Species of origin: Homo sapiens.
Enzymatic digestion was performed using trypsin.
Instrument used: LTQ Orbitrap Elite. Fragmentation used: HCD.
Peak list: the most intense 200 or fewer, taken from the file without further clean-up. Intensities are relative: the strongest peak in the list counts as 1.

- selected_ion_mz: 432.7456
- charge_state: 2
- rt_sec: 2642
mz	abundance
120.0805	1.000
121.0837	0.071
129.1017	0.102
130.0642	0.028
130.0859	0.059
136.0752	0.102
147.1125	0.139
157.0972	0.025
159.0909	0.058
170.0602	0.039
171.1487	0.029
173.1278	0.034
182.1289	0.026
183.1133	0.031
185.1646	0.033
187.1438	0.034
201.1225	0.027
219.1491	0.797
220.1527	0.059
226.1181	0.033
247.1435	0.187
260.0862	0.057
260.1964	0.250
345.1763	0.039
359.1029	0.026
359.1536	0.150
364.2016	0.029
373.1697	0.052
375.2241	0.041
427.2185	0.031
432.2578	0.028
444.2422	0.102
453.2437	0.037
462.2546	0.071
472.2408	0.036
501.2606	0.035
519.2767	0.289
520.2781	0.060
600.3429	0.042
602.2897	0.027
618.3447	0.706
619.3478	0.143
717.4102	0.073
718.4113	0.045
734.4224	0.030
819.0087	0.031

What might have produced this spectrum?
FVVGSDLK 99%

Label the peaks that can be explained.
y1 = 147.1125 | y2 = 260.1964 | y3 = 375.2241 | y4 = 462.2546 | y5 = 519.2767 | y6 = 618.3447 | y7 = 717.4102 | b2 = 247.1435 | y1-H2O = 129.1017 | y1-NH3 = 130.0859 | y4-H2O = 444.2422 | y5-H2O = 501.2606 | a2 = 219.1491 | int(VG) = 157.0972 | int(GSD) = 260.0862 | int(VGSD) = 359.1536 | int(GSDL) = 373.1697 | imm F = 120.0805 | imm F M+1 = 121.0837 | a2 M+1 = 220.1527 | y5 M+1 = 520.2781 | y6 M+1 = 619.3478 | y7 M+1 = 718.4113